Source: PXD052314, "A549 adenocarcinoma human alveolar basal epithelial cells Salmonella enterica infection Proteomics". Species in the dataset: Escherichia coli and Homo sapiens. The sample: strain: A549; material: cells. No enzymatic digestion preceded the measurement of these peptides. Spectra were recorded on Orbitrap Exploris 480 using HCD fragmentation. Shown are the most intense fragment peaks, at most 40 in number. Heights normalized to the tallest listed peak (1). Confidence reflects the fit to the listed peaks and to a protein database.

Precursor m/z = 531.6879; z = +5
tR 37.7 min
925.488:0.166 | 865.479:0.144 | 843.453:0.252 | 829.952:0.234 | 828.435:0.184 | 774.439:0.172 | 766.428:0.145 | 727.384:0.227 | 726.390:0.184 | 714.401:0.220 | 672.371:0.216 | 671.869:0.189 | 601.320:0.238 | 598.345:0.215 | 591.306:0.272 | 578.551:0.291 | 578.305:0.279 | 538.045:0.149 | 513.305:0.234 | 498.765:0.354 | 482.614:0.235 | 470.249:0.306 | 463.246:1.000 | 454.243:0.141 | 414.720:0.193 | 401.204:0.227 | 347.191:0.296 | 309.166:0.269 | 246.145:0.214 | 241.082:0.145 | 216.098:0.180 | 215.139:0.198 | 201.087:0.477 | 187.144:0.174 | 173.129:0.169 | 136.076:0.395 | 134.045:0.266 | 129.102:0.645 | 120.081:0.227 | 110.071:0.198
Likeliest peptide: DTNDRFLRKITIGQAPTEKGHTR
Chance of being right: 90%
Mods: none
Formula: C113H188N38O36
Calculated monoisotopic mass: 2653.4048 Da
Intensity explained: 48%
Backbone bonds with an ion: 7 of 22
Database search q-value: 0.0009
From protein: C-1-tetrahydrofolate synthase, cytoplasmic (MTHFD1, P11586)
Protein positions: 535-557
Neutral mass: 2653.403 Da
Residues the ladder does not order: D1-I12, G13-Q14, G20-R23
Identified fragments: immonium H = 110.071, immonium F = 120.081, int(IT-CO) = 187.144, int(IT) = 215.139, int(TN) = 216.098, y8+++ = 309.166, y7++ = 414.720, y8++ = 463.246, y4 = 470.249, y9++ = 498.765, y11++ = 591.306, y5 = 598.345, b11-H2O++ = 671.869, b11-H2O++ iso1 = 672.371, y6 = 727.384, y7 = 828.435, b14++ = 829.952, b15++ = 865.479, y8 = 925.488